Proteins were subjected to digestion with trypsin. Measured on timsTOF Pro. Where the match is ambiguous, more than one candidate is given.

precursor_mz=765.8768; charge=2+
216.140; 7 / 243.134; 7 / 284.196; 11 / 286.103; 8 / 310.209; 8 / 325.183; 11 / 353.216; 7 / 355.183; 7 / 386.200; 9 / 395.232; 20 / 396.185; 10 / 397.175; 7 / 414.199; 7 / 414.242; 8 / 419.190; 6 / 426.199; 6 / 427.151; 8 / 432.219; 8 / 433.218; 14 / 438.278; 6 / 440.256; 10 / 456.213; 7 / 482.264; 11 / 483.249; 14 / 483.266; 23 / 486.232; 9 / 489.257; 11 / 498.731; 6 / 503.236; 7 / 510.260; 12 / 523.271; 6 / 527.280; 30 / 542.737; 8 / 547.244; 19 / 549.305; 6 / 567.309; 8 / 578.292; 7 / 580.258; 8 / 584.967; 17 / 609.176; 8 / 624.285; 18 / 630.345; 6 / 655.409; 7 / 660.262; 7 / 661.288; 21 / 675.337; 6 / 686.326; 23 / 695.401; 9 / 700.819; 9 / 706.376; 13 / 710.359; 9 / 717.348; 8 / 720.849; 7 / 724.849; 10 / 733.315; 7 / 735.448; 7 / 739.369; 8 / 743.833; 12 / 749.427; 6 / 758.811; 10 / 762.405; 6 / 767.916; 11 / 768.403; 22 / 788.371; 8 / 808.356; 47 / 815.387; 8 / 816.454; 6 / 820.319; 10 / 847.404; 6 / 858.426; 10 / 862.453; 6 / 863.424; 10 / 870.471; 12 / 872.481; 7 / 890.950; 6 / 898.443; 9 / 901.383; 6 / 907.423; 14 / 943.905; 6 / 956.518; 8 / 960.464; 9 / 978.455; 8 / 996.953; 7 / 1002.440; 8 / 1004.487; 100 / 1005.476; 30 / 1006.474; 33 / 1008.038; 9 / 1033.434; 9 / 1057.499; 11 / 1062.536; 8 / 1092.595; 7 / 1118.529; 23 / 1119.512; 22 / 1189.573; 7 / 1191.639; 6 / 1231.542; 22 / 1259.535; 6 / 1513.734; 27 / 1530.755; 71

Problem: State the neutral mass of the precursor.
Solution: With 1.00728 as the proton mass, (m/z − 1.00728) × 2 = 1529.739 Da.

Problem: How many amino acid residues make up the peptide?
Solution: Residues: 13.

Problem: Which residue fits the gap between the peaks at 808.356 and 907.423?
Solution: gap=99.067; residue=valine (V); residue mass=99.068

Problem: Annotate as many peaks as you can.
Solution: 432.219 y3, 547.244 y4, 661.288 y5, 808.356 y6, 907.423 y7, 1118.529 y9, 624.285 y10(2+), 284.196 b3, 527.280 b5, 870.471 b8, 700.819 y12-NH3(2+), 395.232 b4-H2O, 510.260 b5-NH3, 706.376 b7-NH3, 1530.755 p, 414.199 internal GLEN

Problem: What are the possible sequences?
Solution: LGLENPVFNDEQR (99%)

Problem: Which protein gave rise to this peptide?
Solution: NAD(P)-binding domain-containing protein (SAMN05444388_102602, A0A1M6WLM5), residues 171 to 183 (other genes whose proteins hold it: 1).